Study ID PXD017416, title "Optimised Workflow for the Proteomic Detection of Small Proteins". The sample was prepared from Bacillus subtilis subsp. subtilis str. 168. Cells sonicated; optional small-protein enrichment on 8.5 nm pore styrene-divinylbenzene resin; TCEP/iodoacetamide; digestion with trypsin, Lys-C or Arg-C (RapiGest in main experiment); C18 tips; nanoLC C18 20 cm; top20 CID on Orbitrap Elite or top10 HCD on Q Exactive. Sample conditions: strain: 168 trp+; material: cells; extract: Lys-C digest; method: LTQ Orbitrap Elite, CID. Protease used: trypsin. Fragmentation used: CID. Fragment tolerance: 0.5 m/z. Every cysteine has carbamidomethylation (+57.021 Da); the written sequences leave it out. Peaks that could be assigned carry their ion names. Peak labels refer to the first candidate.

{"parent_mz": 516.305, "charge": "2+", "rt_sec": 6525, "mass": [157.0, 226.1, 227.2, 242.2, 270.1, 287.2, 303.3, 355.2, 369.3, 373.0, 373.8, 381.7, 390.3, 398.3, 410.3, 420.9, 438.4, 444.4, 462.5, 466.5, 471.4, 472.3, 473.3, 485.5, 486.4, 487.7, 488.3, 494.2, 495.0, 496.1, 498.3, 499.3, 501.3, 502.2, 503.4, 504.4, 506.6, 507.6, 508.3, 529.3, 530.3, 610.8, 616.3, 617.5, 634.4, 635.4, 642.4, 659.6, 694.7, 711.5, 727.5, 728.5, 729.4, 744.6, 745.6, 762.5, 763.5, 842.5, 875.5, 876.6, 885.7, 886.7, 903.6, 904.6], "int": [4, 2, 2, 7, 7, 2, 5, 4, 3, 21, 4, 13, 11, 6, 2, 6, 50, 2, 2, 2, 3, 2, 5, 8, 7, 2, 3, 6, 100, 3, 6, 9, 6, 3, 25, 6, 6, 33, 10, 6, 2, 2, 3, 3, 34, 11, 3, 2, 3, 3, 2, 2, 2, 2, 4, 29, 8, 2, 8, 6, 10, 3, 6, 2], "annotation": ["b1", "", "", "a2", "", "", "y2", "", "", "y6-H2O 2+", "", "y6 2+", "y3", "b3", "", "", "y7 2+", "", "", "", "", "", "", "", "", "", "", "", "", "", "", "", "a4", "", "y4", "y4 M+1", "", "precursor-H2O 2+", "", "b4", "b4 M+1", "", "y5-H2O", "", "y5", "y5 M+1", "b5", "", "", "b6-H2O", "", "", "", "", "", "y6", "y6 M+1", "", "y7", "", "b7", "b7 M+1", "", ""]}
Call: (carb)-ILQMLSRK
Confidence in the match: highly likely
Modified residues: carbamylation on the N-terminus | Molecular formula: C44H82N14O12S | Calculated monoisotopic mass: 1030.5957 Da | Intensity explained: 55% | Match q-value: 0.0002 | Precursor neutral mass: 1030.595 Da | Residues the ladder does not order: none